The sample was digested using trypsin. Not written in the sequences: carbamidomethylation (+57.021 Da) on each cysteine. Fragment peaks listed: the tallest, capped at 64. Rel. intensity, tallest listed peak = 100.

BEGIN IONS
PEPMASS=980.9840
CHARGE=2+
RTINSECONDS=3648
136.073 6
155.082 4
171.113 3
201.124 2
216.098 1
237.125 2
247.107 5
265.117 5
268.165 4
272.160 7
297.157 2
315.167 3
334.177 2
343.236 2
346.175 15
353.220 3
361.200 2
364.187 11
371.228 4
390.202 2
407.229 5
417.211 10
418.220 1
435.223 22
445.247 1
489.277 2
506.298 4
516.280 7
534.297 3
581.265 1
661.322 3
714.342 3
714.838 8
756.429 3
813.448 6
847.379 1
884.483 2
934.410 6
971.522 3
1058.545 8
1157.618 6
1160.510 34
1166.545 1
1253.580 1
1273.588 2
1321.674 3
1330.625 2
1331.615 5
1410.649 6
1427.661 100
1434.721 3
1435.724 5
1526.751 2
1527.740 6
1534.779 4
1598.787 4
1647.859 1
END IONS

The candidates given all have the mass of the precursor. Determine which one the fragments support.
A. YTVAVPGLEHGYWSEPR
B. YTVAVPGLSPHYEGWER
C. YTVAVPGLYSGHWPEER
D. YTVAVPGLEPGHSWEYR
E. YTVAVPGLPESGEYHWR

E
The number of matched b and y ions is 10 for A, 10 for B, 10 for C, 11 for D and 14 for E.

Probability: 99%
Identified fragments: 136.073: immonium Y | 155.082: int PG | 171.113: int VA | 201.124: int TV | 237.125: a(2) | 247.107: b(2)-H2O | 265.117: b(2) | 268.165: int AVP | 272.160: int TVA | 346.175: b(3)-H2O | 361.200: y(2) | 364.187: b(3) | 371.228: int TVAV | 407.229: a(4) | 417.211: b(4)-H2O | 435.223: b(4) | 506.298: a(5) | 516.280: b(5)-H2O | 534.297: b(5) | 661.322: y(4) | 714.342: y(12)++ | 847.379: y(6) | 934.410: y(7) | 1160.510: y(9) | 1273.588: y(10) | 1330.625: y(11) | 1410.649: y(12)-NH3 | 1427.661: y(12) | 1526.751: y(13)
Another precursor seems to contribute: GASVIVNYVSSAGPANEVVK (2+, m/z 981.02): 216.098: b(3) | 315.167: b(4) | 756.429: y(7) | 813.448: y(8) | 884.483: y(9) | 1058.545: y(11) | 1157.618: y(12) | 1434.721: y(14)